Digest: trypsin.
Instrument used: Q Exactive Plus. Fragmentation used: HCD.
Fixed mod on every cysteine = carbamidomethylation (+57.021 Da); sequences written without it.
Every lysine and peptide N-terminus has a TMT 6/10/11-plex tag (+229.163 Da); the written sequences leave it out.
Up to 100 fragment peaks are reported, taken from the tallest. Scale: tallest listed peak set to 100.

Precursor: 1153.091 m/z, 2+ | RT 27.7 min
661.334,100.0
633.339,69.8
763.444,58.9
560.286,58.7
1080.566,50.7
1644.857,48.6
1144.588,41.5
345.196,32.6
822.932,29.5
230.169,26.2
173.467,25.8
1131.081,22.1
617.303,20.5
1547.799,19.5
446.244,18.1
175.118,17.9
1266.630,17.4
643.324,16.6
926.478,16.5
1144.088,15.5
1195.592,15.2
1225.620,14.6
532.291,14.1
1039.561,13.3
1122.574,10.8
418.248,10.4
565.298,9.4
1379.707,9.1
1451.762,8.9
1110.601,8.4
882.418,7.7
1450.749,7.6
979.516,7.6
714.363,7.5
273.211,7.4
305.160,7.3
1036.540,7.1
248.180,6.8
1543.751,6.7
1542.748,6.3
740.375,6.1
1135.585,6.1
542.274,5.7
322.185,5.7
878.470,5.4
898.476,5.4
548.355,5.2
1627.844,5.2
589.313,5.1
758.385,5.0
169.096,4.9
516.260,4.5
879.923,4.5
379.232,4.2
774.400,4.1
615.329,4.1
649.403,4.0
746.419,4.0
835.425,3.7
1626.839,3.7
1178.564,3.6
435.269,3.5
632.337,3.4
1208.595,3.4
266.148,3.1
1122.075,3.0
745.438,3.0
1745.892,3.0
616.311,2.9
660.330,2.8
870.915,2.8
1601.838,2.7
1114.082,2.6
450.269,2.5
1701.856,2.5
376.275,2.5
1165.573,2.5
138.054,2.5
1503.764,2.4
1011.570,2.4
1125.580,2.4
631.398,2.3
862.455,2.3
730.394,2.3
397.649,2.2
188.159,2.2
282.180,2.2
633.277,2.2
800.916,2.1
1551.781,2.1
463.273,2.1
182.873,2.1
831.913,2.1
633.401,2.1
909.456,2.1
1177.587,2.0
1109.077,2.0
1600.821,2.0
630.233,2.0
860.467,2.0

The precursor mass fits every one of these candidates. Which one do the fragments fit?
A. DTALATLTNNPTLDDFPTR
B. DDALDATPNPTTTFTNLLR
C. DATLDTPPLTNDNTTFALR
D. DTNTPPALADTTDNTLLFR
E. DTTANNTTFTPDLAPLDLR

Option D. Matched b and y ion counts: 4 for A, 4 for B, 4 for C, 28 for D and 6 for E.

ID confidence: 99%
Matched peaks: 169.10 -> internal PA, 175.12 -> y1, 230.17 -> intact tag, 266.15 -> internal PPA, 282.18 -> internal PAL, 305.16 -> y2-NH3, 322.19 -> y2, 345.20 -> b1, 379.23 -> internal PPAL, 418.25 -> a2, 435.27 -> y3, 446.24 -> b2, 450.27 -> internal PPALA, 532.29 -> a3, 542.27 -> b3-H2O, 548.36 -> y4, 560.29 -> b3, 565.30 -> internal PPALAD, 633.34 -> a4, 643.32 -> b4-H2O, 649.40 -> y5, 661.33 -> b4, 730.39 -> a5, 740.38 -> b5-H2O, 745.44 -> y6-H2O, 746.42 -> y6-NH3, 758.39 -> b5, 763.44 -> y6, 774.40 -> y14²⁺, 822.93 -> y15²⁺, 860.47 -> y7-H2O, 878.47 -> y7, 898.48 -> a7, 909.46 -> b7-NH3, 926.48 -> b7, 979.52 -> y8, 1011.57 -> a8, 1039.56 -> b8, 1080.57 -> y9, 1110.60 -> b9, 1144.09 -> p-H2O²⁺, 1144.59 -> p-NH3²⁺, 1177.59 -> y10-H2O, 1178.56 -> y10-NH3, 1195.59 -> y10, 1208.60 -> b10-NH3, 1225.62 -> b10, 1266.63 -> y11, 1379.71 -> y12, 1450.75 -> y13, 1451.76 -> y13 M+1, 1542.75 -> b13, 1543.75 -> b13 M+1, 1547.80 -> y14, 1626.84 -> y15-H2O, 1627.84 -> y15-H2O M+1, 1644.86 -> y15, 1745.89 -> y16